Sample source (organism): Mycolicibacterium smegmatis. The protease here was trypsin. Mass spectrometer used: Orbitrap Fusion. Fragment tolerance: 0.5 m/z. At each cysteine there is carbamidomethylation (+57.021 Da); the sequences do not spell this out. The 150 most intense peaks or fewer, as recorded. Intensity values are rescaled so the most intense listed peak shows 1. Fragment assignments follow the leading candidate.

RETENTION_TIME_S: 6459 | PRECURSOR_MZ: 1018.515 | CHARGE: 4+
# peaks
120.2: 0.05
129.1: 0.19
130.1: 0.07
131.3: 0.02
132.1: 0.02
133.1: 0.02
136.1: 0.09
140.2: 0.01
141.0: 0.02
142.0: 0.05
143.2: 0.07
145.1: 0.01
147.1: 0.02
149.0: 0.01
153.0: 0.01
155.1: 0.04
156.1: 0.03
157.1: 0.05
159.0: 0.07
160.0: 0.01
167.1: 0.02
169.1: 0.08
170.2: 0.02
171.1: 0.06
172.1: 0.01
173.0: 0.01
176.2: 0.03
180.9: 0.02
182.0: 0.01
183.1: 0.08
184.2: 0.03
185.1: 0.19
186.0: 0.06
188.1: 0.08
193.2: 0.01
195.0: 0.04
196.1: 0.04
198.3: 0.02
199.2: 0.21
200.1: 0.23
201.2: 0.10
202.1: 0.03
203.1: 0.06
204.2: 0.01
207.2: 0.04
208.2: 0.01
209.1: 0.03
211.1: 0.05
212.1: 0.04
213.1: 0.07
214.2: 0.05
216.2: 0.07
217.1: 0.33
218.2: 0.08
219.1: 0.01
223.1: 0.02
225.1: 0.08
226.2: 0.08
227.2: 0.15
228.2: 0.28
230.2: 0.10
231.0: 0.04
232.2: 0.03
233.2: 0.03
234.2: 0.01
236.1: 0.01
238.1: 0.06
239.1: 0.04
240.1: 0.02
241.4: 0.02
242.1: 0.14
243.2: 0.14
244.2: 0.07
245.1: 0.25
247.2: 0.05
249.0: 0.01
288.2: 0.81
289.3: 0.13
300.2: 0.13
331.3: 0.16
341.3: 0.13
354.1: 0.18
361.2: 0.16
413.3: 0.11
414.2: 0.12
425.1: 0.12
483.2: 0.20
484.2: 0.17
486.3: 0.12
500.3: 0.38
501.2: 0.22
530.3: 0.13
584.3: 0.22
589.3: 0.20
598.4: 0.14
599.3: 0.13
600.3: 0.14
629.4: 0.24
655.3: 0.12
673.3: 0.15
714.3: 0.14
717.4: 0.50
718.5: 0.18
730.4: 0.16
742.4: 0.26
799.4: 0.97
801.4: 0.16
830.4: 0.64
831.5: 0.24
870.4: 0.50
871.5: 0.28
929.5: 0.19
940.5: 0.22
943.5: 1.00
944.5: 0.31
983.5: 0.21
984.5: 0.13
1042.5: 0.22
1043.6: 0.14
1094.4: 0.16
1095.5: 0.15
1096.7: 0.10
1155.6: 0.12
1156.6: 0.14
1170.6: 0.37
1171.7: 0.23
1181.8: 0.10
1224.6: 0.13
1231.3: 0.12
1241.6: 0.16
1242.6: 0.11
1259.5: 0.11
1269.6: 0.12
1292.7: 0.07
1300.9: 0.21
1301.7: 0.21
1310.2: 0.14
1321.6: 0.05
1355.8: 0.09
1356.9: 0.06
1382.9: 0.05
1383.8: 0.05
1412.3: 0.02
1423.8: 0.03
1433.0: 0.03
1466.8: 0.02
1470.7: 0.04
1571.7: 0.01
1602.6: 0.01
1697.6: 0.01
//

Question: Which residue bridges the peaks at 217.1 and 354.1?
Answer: The gap is 137.0, which matches histidine (H), residue mass 137.1.

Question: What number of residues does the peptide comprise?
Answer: Number of residues: 36.

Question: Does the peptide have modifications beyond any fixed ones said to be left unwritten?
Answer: No modification to report.

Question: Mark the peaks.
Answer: y2 (288.2), y4 (500.3), y5 (629.4), y6 (742.4), y7 (799.4), y8 (870.4), y9 (983.5), y10 (1096.7), b2 (217.1), b3 (354.1), b6 (673.3), b9 (1094.4), b12²⁺ (717.4), y1-H2O (157.1), b5-H2O (584.3), b6-H2O (655.3), immonium F (120.2), immonium Y (136.1), y8 M+1 (871.5), y9 M+1 (984.5)

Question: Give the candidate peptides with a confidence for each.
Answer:
1. TDHFTAYEEPELNLYALHDTVGTPFLLLAGLEPDLR | secure

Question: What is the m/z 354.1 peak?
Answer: The signal at m/z 354.1 corresponds to b3, namely the first 3 residues (TDH), charge 1+.

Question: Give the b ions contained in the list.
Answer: b2, b3, b6, b9 and b12.